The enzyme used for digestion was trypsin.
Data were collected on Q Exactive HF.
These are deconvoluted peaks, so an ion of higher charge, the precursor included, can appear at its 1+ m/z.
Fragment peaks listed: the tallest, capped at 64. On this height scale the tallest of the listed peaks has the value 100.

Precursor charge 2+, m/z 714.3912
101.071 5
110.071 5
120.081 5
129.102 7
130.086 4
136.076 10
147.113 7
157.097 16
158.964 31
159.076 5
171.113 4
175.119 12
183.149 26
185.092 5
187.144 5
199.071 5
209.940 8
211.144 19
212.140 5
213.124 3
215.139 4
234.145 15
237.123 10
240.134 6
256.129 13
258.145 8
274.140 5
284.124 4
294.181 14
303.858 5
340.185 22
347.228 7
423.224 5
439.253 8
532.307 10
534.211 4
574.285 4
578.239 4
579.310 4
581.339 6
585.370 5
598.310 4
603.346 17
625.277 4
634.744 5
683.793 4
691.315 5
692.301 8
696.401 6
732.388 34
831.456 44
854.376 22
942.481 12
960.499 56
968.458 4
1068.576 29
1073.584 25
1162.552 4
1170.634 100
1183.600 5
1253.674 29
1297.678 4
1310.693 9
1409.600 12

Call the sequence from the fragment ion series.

The neutral mass calculated from the precursor m/z 714.3912 and charge 2+ is 1426.768 Da.

Reading from the C-terminal end, the y series starts at water plus a proton (19.018):
y1 147.113: +128.095 = K
y2 234.145: +87.032 = S
y3 347.228: +113.083 = L/I
y5 532.307: +185.079 = a gap, perhaps A + N, or G + Q
y6 603.346: +71.039 = A
y7 732.388: +129.042 = E
y8 831.456: +99.068 = V
y9 960.499: +129.043 = E
y10 1073.584: +113.085 = L/I
y11 1170.634: +97.050 = P
From the last y ion to the whole peptide (MH+): 257.14 = a gap, perhaps E + K, or R + T

b ladder (N-terminus first), start = proton (1.007):
b(n) 157.097: +156.090 = a gap, perhaps R, or G + V
b(n) 258.145: +101.048 = T

From these steps alone: [156.090 Da]TPLEVEA[185.079 Da]LSK. L is written for L/I.

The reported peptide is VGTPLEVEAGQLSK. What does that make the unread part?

- VG: calculated 156.090, observed 156.090
- GQ: calculated 185.080, observed 185.079
Its calculated mass is 1426.767 Da, and the precursor gives 1426.768.

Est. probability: 0.99
Peak labels:
y11: 1170.634
y9: 960.499
y8: 831.456
y7: 732.388
y12-H2O: 1253.674
internal PL-CO: 183.149
y10: 1073.584
internal PLE: 340.185
internal PL: 211.144
y6: 603.346
b2: 157.097
y2: 234.145
internal GTP: 256.129
y9-H2O: 942.481
y5: 532.307
y13-H2O: 1310.693
b3: 258.145
internal PLEV: 439.253
y3: 347.228
a2: 129.102
y1: 147.113
b3-H2O: 240.134
immonium Q: 101.071
internal GT: 159.076
b6-H2O: 579.310
y1-NH3: 130.086